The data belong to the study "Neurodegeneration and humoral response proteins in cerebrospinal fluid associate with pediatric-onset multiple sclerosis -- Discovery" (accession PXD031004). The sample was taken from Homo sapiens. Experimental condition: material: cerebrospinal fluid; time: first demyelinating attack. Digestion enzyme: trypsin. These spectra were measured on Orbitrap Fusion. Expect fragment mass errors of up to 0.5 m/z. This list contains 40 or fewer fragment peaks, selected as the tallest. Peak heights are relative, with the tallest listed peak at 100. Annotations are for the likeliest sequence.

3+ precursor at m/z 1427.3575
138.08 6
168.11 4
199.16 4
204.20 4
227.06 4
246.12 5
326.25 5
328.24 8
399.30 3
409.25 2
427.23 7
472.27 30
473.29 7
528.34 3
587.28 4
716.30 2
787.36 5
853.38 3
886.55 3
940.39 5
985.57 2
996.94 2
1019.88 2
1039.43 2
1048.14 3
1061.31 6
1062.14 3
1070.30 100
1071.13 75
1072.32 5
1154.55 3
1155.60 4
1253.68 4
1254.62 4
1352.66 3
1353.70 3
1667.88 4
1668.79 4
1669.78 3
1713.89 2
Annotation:
mz,ion
199.16,b2
328.24,b3
427.23,b4
528.34,b5
787.36,b7
886.55,b8
985.57,b9
1667.88,b15
996.94,b18++
409.25,b4-H2O
399.30,a4
1668.79,b15 M+1
Assignment: TPEVTC(cam)VVVDVSHEDPEVQFNWYVDGVEVHNAKTKPR
Match confidence: fairly high, 90%
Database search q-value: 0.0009; Protein match: Immunoglobulin heavy constant gamma 2 (IGHG2, P01859); Location: 135-171; Taxon: Homo sapiens; Observed mass: 4279.051 Da